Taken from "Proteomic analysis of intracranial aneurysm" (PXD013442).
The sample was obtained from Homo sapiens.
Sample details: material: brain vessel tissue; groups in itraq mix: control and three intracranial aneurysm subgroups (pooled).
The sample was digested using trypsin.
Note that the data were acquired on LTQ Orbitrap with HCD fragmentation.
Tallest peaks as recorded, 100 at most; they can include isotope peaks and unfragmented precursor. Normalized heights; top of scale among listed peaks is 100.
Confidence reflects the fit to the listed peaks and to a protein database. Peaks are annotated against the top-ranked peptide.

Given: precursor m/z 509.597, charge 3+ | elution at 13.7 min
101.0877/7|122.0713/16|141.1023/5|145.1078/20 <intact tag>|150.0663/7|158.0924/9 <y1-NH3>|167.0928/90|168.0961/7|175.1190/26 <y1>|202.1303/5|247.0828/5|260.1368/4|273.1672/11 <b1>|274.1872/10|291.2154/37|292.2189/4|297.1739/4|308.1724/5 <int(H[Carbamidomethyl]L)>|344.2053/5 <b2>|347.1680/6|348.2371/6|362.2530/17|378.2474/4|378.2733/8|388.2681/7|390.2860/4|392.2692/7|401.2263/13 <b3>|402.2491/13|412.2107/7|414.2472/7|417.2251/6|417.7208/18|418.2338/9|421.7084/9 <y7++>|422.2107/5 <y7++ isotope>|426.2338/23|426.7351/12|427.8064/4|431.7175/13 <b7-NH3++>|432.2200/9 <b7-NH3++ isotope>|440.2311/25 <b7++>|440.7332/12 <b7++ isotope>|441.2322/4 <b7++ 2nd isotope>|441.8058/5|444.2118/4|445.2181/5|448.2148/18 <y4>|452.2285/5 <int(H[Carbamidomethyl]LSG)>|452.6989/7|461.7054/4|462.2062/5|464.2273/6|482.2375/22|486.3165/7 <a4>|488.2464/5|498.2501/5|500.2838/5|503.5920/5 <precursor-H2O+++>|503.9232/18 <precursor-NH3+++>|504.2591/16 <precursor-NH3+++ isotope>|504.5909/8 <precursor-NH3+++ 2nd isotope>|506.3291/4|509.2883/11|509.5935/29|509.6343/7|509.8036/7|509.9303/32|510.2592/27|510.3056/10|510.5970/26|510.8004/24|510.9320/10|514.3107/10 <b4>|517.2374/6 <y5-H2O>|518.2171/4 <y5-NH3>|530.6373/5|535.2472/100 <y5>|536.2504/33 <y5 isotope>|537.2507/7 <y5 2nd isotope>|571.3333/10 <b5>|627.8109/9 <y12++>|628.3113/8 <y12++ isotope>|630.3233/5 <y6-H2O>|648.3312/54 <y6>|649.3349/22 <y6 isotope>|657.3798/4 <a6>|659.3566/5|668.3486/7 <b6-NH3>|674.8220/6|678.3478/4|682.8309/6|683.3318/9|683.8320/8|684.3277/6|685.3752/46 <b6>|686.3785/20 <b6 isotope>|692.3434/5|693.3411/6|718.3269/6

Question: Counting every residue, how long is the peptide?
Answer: 13 residues long.

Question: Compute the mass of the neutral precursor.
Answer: That works out to 1525.769 Da: (m/z − 1.00728) × 3.

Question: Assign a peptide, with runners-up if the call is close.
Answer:
* [iTRAQ4plex]-QAGLGNH[Carbamidomethyl]LSGSER, probability 90%

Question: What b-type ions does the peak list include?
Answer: b1, b2, b3, b4, b5, b6 and b7.

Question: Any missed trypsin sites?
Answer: Missed cleavages: none.

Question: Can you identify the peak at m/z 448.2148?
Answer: The annotation at m/z 448.2148 is y4, which stands for the last 4 residues (GSER), charge 1+.